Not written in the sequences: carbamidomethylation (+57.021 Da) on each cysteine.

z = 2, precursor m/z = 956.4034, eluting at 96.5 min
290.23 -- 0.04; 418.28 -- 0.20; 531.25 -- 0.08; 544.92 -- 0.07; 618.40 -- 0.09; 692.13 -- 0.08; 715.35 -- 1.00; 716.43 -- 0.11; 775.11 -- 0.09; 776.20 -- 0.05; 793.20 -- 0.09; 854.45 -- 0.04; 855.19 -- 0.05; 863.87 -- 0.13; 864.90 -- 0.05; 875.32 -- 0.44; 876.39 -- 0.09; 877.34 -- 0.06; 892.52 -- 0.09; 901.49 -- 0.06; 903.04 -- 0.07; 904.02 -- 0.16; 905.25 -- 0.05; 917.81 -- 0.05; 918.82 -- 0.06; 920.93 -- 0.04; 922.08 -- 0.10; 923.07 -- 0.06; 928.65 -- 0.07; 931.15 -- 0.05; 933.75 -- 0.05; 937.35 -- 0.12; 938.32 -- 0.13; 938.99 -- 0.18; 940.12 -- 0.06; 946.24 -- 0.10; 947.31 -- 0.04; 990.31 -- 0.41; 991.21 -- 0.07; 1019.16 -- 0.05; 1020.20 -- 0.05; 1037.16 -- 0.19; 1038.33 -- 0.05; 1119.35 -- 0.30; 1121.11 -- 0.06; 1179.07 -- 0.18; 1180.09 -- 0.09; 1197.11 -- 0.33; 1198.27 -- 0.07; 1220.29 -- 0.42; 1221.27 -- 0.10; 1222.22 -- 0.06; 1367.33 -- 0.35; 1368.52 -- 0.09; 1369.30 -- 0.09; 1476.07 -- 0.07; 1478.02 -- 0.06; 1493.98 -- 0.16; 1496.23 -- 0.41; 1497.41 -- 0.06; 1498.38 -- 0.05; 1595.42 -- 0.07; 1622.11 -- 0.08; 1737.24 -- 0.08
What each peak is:
290.23,y2
418.28,y3
531.25,y4
544.92,b5
618.40,y5
692.13,b6
715.35,y6
716.43,y6 13C
775.11,b7-H2O
793.20,b7
863.87,y14(2+)
875.32,y7
876.39,y7 13C
918.82,y15-H2O(2+)
922.08,b8
923.07,b8 13C
990.31,y8
991.21,y8 13C
1019.16,b9-H2O
1020.20,b9-NH3
1037.16,b9
1038.33,b9 13C
1119.35,y9
1197.11,b10
1198.27,b10 13C
1220.29,y10
1221.27,y10 13C
1367.33,y11
1368.52,y11 13C
1496.23,y12
1497.41,y12 13C
1595.42,y13
Peptide candidates:
- GQMVEFTEDCPSLQDR (fairly confident)
Mods: only the fixed ones
Calculated mass: 1910.8139 Da
Precursor mass error: -11.3 ppm
Intensity explained: 69%
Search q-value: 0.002
Protein match: Gamma-crystallin D (Crygd, P10067)
Position in protein: 100-115
Neutral mass: 1910.792 Da

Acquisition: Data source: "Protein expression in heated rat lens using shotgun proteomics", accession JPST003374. Sample conditions: material: lens. Enzyme used for proteolysis: trypsin. Spectra from LTQ Orbitrap, fragmentation method CID. Expect fragment mass errors of up to 0.5 m/z.